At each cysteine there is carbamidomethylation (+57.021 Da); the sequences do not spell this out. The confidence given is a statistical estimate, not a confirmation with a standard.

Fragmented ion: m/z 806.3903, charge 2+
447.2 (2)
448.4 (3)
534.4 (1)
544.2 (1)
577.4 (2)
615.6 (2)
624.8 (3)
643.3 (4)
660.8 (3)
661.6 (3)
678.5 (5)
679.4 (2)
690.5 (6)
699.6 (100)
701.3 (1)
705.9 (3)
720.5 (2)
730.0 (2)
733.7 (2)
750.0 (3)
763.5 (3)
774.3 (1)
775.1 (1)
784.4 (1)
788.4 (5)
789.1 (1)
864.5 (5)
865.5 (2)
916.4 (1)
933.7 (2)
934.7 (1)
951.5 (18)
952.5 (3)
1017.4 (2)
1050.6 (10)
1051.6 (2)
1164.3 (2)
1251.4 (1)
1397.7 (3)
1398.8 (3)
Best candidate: ITPSYVSWTESGER (confidence 99%)
Molecular formula: C71H106N18O25
Calculated mass: 1610.7577 Da
Precursor mass error: +5.2 ppm
Matched intensity: 79%
Observed mass: 1610.766 Da
Order not shown by the fragments: P3-Y5, S11-R14
Assignments:
447.2 (2) <?>
448.4 (3) <y4>
534.4 (1) <?>
544.2 (1) <?>
577.4 (2) <y5>
615.6 (2) <?>
624.8 (3) <?>
643.3 (4) <b6-H2O>
660.8 (3) <?>
661.6 (3) <?>
678.5 (5) <y6>
679.4 (2) <y6 iso1>
690.5 (6) <y12-H2O++>
699.6 (100) <y12++>
701.3 (1) <?>
705.9 (3) <?>
720.5 (2) <a7>
730.0 (2) <?>
733.7 (2) <?>
750.0 (3) <y13++>
763.5 (3) <?>
774.3 (1) <?>
775.1 (1) <?>
784.4 (1) <?>
788.4 (5) <?>
789.1 (1) <?>
864.5 (5) <y7>
865.5 (2) <y7 iso1>
916.4 (1) <?>
933.7 (2) <?>
934.7 (1) <?>
951.5 (18) <y8>
952.5 (3) <y8 iso1>
1017.4 (2) <?>
1050.6 (10) <y9>
1051.6 (2) <y9 iso1>
1164.3 (2) <?>
1251.4 (1) <?>
1397.7 (3) <y12>
1398.8 (3) <y12 iso1>

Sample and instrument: Experimental condition: organism: Thraustochytrium sp; strain: ATCC 26185; material: cells; treatment: NaCl 0 g/L. Digestion of the proteins employed trypsin. Ions fragmented via CID. The fragment scans are low resolution (about ±0.5 m/z).